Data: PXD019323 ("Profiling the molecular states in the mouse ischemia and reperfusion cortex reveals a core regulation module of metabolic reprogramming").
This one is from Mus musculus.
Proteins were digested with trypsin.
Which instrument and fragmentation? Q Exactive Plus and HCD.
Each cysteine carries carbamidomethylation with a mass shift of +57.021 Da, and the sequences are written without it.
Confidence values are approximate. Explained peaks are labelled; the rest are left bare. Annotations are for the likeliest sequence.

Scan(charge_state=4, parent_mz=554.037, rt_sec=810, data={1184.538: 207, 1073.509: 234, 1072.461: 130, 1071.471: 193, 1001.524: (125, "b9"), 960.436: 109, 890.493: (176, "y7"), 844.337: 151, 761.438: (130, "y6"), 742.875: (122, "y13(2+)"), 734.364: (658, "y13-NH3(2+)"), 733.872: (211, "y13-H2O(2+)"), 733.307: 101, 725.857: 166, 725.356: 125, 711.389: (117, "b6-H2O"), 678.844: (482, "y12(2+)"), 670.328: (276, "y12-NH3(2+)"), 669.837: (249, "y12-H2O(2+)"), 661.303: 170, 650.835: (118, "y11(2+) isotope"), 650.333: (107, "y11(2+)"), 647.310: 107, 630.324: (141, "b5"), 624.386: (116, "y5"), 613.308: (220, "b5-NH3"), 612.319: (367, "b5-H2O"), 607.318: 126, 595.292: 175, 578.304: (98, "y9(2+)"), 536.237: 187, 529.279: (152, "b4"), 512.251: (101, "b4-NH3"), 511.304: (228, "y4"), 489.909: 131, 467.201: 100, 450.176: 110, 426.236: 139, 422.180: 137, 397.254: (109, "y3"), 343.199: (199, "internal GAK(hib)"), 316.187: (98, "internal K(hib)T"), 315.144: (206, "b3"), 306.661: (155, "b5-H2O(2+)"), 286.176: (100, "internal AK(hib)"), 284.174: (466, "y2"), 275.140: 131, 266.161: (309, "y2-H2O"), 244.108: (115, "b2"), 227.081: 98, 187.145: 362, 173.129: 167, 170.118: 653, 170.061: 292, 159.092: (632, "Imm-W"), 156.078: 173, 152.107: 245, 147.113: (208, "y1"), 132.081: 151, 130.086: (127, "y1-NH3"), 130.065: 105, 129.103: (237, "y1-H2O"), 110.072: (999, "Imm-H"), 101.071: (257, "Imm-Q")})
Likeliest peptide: WGAK(hib)TVQGSGHQEHINIHK
Assignment confidence: 0.90
Modifications: hydroxyisobutyrylation on K4
Share of listed intensity explained: 62%
Bond coverage: 16 of 18
Source protein: Src substrate cortactin (Cttn, Q60598)
Protein positions: 39-57
Neutral mass: 2212.119 Da
Residues whose order the peaks leave open: W1-G2, H11-Q12